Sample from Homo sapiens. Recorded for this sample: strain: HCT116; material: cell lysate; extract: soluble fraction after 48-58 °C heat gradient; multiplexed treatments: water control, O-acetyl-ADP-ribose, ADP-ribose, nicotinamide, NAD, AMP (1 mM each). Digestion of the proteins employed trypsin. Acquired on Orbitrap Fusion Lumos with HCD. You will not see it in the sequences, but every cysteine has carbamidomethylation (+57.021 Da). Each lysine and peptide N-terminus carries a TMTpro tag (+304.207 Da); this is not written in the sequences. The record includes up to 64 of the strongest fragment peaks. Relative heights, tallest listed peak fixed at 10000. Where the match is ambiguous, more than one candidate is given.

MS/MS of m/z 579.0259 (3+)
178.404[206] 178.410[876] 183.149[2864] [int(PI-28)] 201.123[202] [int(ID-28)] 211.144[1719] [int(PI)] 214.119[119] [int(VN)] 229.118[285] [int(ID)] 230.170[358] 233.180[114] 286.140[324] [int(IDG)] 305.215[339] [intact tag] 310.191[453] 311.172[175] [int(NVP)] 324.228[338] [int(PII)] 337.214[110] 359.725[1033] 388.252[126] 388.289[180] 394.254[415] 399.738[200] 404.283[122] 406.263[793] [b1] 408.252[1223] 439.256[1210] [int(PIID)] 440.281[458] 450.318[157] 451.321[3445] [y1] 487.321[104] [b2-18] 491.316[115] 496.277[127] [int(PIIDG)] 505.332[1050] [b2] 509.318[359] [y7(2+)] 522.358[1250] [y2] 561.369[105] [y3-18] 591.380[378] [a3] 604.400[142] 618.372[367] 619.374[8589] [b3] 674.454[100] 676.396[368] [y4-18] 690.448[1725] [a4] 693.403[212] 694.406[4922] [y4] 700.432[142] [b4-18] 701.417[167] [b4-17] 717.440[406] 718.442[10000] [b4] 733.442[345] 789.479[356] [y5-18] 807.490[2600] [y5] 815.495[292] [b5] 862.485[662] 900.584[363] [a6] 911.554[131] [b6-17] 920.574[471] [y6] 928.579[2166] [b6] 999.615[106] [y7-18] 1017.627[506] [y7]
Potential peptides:
- TVNVPIIDGAK 0.99
Mods: only the fixed ones
Matched intensity: 85%
Backbone bonds with an ion: 9 of 10
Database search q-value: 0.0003
Species: Homo sapiens
Precursor neutral mass: 1734.056 Da